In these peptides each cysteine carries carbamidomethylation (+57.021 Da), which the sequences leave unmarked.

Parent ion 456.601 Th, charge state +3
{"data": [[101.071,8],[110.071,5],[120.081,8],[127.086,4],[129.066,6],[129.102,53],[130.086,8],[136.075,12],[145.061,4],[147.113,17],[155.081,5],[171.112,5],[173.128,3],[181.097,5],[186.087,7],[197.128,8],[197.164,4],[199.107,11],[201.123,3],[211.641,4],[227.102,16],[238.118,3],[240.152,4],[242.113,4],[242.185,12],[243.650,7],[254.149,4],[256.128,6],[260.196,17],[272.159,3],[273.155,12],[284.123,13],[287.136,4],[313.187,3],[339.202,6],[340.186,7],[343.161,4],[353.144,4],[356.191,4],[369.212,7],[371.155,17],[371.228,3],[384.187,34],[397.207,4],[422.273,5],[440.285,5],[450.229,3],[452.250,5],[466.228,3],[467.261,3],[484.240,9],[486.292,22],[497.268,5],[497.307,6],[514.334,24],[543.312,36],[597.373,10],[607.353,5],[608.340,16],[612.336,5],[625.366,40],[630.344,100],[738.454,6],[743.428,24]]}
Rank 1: KLPTGQISGPEIK (prob. 0.99)
PTMs: none
Molecular formula: C61H106N16O19
Calculated monoisotopic mass: 1366.7820 Da
Matched intensity: 83%
Protein: Neuroblast differentiation-associated protein AHNAK (AHNAK, Q09666)
Protein positions: 5512-5524
Species: Homo sapiens
What each peak is: 101.071: imm Q, 127.086: internal-GP-CO, 129.102: y1-H2O, 130.086: y1-NH3, 145.061: internal-SG, 147.113: y1, 155.081: internal-GP, 171.112: internal-PT-CO, 173.128: internal-IS-CO, 181.097: internal-PT-H2O, 186.087: internal-GQ, 199.107: internal-PT, 201.123: internal-IS, 211.641: b4-H2O 2+, 227.102: internal-PE, 238.118: internal-PTG-H2O, 240.152: b5-H2O 2+, 242.113: internal-SGP, 242.185: b2, 243.650: y4 2+, 256.128: internal-PTG, 260.196: y2, 272.159: y5 2+, 284.123: internal-GPE, 287.136: internal-TGQ, 313.187: b6 2+, 340.186: internal-PEI, 369.212: internal-LPTG, 371.155: internal-SGPE, 371.228: y3-H2O, 384.187: internal-PTGQ, 397.207: internal-GPEI, 422.273: b4-H2O, 440.285: b4, 486.292: y4, 497.268: internal-PTGQI, 497.307: b5, 543.312: y5, 597.373: a6, 607.353: b6-H2O, 608.340: b6-NH3, 612.336: y6-H2O, 625.366: b6, 630.344: y6, 738.454: b7, 743.428: y7

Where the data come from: Sample origin: Homo sapiens. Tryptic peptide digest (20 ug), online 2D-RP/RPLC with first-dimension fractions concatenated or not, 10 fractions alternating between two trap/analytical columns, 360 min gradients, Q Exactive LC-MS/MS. The peptide ions were fragmented by HCD.